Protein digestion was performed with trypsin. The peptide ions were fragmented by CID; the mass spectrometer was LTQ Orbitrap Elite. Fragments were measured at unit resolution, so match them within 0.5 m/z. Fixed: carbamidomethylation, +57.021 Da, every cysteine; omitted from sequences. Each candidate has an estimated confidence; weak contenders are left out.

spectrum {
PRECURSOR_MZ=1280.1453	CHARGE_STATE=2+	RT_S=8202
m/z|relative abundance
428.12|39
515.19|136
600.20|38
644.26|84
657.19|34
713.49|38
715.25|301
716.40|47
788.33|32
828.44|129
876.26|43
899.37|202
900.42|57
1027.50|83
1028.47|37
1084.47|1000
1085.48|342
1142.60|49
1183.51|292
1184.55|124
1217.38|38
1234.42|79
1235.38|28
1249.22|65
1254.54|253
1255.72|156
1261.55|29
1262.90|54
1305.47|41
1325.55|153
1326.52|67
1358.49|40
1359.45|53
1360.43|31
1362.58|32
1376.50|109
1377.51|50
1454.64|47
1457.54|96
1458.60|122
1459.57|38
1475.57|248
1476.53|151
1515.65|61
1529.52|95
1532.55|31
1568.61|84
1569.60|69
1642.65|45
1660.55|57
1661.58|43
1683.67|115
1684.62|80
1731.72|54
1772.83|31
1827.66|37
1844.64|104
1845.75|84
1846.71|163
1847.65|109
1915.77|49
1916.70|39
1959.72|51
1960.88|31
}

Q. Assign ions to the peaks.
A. {"428.12": "y4", "515.19": "y5", "600.20": "b6", "644.26": "y6", "715.25": "y7", "716.40": "y7 M+1", "828.44": "y8", "876.26": "b8", "899.37": "y9", "900.42": "y9 M+1", "1027.50": "y10", "1028.47": "y10 M+1", "1084.47": "y11", "1085.48": "y11 M+1", "1183.51": "y12", "1184.55": "y12 M+1", "1217.38": "b11-NH3", "1234.42": "b11", "1235.38": "b11 M+1", "1254.54": "y13", "1255.72": "y13 M+1", "1305.47": "b12", "1325.55": "y14", "1326.52": "y14 M+1", "1358.49": "b13-H2O", "1359.45": "b13-NH3", "1360.43": "b13-NH3 M+1", "1376.50": "b13", "1377.51": "b13 M+1", "1454.64": "y15", "1457.54": "b14-H2O", "1458.60": "b14-NH3", "1459.57": "b14-NH3 M+1", "1475.57": "b14", "1476.53": "b14 M+1", "1515.65": "b15-NH3", "1532.55": "b15", "1568.61": "y16", "1569.60": "y16 M+1", "1642.65": "b16-H2O", "1660.55": "b16", "1661.58": "b16 M+1", "1683.67": "y17", "1684.62": "y17 M+1", "1731.72": "b17", "1827.66": "b18-NH3", "1844.64": "b18", "1845.75": "b18 M+1", "1846.71": "y18", "1847.65": "y18 M+1", "1915.77": "b19", "1916.70": "b19 M+1", "1959.72": "y19", "1960.88": "y19 M+1"}

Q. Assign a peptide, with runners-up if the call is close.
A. {"AIDTAQIYDNEAAVGQAIAESGVPR": "99%"}

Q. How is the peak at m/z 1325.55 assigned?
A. m/z 1325.55 is y14: the last 14 residues (AAVGQAIAESGVPR), charge 1+.

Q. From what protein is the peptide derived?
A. Methylglyoxal reductase DkgB (dkgB, P30863), residues 32 to 56.